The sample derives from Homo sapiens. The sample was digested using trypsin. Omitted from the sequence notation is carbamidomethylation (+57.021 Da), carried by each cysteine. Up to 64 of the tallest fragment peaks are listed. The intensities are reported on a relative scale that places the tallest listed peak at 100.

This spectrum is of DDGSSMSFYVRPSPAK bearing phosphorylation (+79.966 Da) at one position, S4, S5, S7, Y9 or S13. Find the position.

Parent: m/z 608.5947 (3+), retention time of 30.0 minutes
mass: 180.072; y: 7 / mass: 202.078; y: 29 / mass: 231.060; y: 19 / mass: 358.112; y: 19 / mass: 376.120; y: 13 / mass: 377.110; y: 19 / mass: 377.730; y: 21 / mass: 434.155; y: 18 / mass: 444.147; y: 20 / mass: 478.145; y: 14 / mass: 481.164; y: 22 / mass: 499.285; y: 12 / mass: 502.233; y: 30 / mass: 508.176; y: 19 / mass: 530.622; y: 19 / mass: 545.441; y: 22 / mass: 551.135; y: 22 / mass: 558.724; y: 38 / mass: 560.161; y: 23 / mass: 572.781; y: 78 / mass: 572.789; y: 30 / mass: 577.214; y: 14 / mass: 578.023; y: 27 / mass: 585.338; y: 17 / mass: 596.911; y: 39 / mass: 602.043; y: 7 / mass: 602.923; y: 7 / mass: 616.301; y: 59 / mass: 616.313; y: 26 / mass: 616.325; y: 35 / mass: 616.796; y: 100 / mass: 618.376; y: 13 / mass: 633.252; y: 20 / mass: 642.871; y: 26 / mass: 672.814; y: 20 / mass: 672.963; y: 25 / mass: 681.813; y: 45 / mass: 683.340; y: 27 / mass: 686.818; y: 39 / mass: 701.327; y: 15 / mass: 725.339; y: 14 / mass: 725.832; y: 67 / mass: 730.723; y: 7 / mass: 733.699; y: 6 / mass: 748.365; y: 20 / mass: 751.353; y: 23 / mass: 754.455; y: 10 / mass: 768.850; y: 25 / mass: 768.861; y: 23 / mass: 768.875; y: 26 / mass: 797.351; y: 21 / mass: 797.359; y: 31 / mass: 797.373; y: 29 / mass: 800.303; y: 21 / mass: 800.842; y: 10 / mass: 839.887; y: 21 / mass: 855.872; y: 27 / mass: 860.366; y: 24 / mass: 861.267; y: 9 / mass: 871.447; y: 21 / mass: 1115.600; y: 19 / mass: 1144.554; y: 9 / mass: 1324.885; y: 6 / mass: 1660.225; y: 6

For y9^2 at 572.781 and y9 at 1144.554, Y9 gives a match and placement on S7 gives none. Judged by y9^2 at 572.781, y10^2 at 616.301 and y11^2 at 681.813, the fit is to Y9 and not to S5. Checked against y7^2 at 377.730, y5 at 499.285 and y7 at 754.455: Y9 fits, no fit for S13. The residue carrying it is Y9: DDGSSMSFY[+79.9663]VRPSPAK.

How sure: 0.99
Assignments: b2 = 231.06, y7^2 = 377.73, y5 = 499.29, y9^2 = 572.78, parent-NH3^3 = 602.92, y10^2 = 616.30, y11-H2O^2 = 672.81, y11^2 = 681.81, y12^2 = 725.34, y7 = 754.46, y13^2 = 768.85, y14^2 = 797.36, y9 = 1144.55